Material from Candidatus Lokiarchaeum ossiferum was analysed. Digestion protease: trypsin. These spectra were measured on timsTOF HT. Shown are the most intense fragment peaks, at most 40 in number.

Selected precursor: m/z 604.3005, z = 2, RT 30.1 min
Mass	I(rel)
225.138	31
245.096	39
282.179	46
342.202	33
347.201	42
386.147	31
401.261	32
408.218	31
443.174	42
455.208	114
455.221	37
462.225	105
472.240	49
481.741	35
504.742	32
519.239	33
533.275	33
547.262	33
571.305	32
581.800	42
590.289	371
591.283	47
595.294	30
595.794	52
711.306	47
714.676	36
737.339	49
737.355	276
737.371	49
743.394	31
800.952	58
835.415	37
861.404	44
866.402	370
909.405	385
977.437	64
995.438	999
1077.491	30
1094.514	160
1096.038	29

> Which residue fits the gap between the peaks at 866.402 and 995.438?
Gap 129.036: glutamate (E), residue mass 129.043.

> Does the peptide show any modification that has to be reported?
The answer is no.

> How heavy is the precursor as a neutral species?
The neutral mass is 1206.586 Da, from (m/z − 1.00728) × 2.

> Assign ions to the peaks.
347.201: y3 +TAR, 462.225: y4 +D, 533.275: y5 +A, 590.289: y6 +G, 737.355: y7 +F, 866.402: y8 +E, 995.438: y9 +E, 1094.514: y10 +V, 342.202: b3 +IVE, 861.404: b8, 977.437: y9-H2O, 1077.491: y10-NH3, 595.294: prec-H2O 2+, 595.794: prec-NH3 2+

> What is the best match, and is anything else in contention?
IVEEFGADTAR (99%)

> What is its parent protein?
Leucine--tRNA ligase (NEF87_001823, A0ABY6HPU6), residues 636 to 646.

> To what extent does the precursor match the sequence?
Using the theoretical m/z of 604.3013, one obtains an error of -1.3 ppm.

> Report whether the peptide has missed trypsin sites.
There are none.

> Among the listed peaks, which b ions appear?
b3 and b8.